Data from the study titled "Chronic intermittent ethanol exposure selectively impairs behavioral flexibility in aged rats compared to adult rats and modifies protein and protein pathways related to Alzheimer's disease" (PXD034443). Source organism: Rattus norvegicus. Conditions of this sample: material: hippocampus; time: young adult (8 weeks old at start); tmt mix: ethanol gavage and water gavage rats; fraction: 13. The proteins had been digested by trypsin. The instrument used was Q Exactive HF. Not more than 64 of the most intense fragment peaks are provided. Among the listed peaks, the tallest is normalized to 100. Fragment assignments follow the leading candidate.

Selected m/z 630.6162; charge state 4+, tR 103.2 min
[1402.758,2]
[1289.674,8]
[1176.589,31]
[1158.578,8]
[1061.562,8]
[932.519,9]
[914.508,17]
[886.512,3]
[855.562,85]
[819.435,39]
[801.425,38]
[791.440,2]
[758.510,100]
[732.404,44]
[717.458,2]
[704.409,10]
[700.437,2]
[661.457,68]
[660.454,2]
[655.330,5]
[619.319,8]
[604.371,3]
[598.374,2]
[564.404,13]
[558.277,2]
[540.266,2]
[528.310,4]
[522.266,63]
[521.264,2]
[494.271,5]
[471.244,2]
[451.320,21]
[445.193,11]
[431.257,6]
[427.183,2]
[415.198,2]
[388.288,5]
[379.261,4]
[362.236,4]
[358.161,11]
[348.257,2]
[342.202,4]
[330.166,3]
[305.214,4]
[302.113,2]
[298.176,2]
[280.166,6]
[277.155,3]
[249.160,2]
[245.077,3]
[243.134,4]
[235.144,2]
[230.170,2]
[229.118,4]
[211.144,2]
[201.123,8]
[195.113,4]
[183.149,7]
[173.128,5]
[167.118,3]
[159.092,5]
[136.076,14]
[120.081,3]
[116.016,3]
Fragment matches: 758.510 y4 | 855.562 y5 | 661.457 y3 | 522.266 b2 | 732.404 b4 | 819.435 b5 | 801.425 b5-H2O | 1176.589 b8 | 451.320 y1 | 914.508 b6-H2O | 136.076 Y immonium | 564.404 y2 | 358.161 LED internal | 445.193 SLED internal | 704.409 a4 | 932.519 b6 | 1061.562 b7 | 1289.674 b9 | 619.319 b3 | 1158.578 b8-H2O | 201.123 LS internal | 183.149 PL-CO internal | 280.166 PLS-H2O internal | 655.330 PLSLED internal | 494.271 a2 | 173.128 LS-CO internal | 195.113 PP internal | 342.202 DLL internal | 243.134 LE internal | 362.236 b1 | 229.118 DL internal | 305.214 cleaved tag | 167.118 PP-CO internal | 277.155 LY internal | 245.077 ED internal | 330.166 SLE internal | 1402.758 b10 | 211.144 PL internal | 298.176 PLS internal | 791.440 a5 | 471.244 LEDL internal | 249.160 LY-CO internal
Peptide call: [TMTpro]-GC[Carbamidomethyl]PLSLEDLLYVPPPLK[TMTpro] (very high)
Modified residues: a TMTpro tag on the N-terminus, carbamidomethylation on C2 and a TMTpro tag on K17
Chemical formula: C105[13C]14H193N21[15N]4O31S
Calculated monoisotopic mass: 2518.4366 Da
Mass error: -0.4 ppm
Backbone bonds with an ion: 15 of 16
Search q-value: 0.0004
Source protein: Calmodulin regulated spectrin-associated protein family, member 3 (Camsap3, A0A8I6AHT4)
Residues: 311-327
Observed mass: 2518.436 Da
Order not fixed by the main ion series: Y11-V12